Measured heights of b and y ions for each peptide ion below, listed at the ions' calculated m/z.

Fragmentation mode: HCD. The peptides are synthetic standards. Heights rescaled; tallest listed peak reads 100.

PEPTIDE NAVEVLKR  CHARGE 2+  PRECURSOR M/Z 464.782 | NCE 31
1) [175.119 19.3] = y1+
2) [186.087 48.9] = b2+
3) [258.187 0.9] = y4++
4) [285.156 20.7] = b3+
5) [303.214 7.1] = y2+
6) [322.708 5.4] = y5++
7) [372.242 18.5] = y6++
8) [407.761 18.8] = y7++
9) [414.198 7.7] = b4+
10) [416.298 15.3] = y3+
11) [513.267 1.9] = b5+
12) [515.366 30.1] = y4+
13) [644.409 100.0] = y5+
14) [743.477 49.9] = y6+
15) [754.446 0.7] = b7+
16) [814.515 6.5] = y7+

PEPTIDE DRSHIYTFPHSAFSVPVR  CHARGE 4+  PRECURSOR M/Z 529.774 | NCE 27
1) [175.119 28.8] = y1+
2) [186.124 11.9] = y3++
3) [248.617 11.0] = b4++
4) [305.159 29.6] = b5++
5) [371.240 56.3] = y3+
6) [386.690 15.2] = b6++
7) [418.872 34.4] = b10+++
8) [437.214 6.5] = b7++
9) [447.883 53.9] = b11+++
10) [470.309 10.5] = y4+
11) [471.562 37.7] = b12+++
12) [496.226 100.0] = b4+
13) [500.272 14.2] = y9++
14) [510.749 15.3] = b8++
15) [520.585 8.6] = b13+++
16) [548.799 42.5] = y10++
17) [549.595 12.0] = b14+++
18) [557.341 48.4] = y5+
19) [559.275 10.2] = b9++
20) [609.310 15.0] = b5+
21) [622.333 8.9] = y11++
22) [627.804 17.4] = b10++
23) [672.857 37.3] = y12++
24) [704.409 46.1] = y6+
25) [754.388 79.3] = y13++
26) [775.446 32.4] = y7+
27) [823.889 16.9] = b14++
28) [862.478 37.2] = y8+
29) [1020.490 7.8] = b8+

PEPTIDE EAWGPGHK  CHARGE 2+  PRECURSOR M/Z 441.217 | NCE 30
1) [147.113 25.4] = y1+
2) [201.087 5.7] = b2+
3) [284.172 17.2] = y2+
4) [341.177 21.2] = y6++
5) [376.696 5.5] = y7++
6) [438.246 33.3] = y4+
7) [495.267 100.0] = y5+
8) [681.347 40.7] = y6+

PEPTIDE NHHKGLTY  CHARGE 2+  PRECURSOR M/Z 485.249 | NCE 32
1) [182.081 79.9] = y1+
2) [252.109 100.0] = b2+
3) [259.135 2.3] = b4++
4) [283.129 68.7] = y2+
5) [287.646 2.6] = b5++
6) [344.188 14.5] = b6++
7) [359.698 3.1] = y6++
8) [389.168 22.6] = b3+
9) [394.712 30.6] = b7++
10) [428.227 39.8] = y7++
11) [517.263 7.3] = b4+
12) [574.284 13.8] = b5+
13) [581.329 26.6] = y5+
14) [687.369 29.8] = b6+
15) [718.388 92.7] = y6+
16) [788.416 5.3] = b7+
17) [855.447 2.4] = y7+

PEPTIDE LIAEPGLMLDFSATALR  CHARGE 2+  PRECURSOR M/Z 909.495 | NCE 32
1) [175.119 8.9] = y1+
2) [227.175 31.2] = b2+
3) [298.213 22.9] = b3+
4) [696.371 30.8] = y13++
5) [765.425 33.4] = y7+
6) [880.452 22.1] = y8+
7) [993.536 30.9] = y9+
8) [1124.577 31.0] = y10+
9) [1294.682 16.3] = y12+
10) [1391.735 100.0] = y13+
11) [1591.815 13.1] = y15+

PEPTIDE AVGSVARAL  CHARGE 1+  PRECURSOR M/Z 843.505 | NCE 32
1) [171.113 10.6] = b2+
2) [228.134 7.4] = b3+
3) [315.166 57.3] = b4+
4) [359.240 10.9] = y3+
5) [414.235 20.6] = b5+
6) [430.277 12.4] = y4+
7) [485.272 10.0] = b6+
8) [529.346 10.9] = y5+
9) [616.378 7.2] = y6+
10) [641.373 100.0] = b7+
11) [673.399 9.6] = y7+
12) [712.410 32.7] = b8+

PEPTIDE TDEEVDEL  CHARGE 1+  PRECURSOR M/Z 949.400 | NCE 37
1) [217.082 100.0] = b2+
2) [346.124 60.1] = b3+
3) [475.167 18.0] = b4+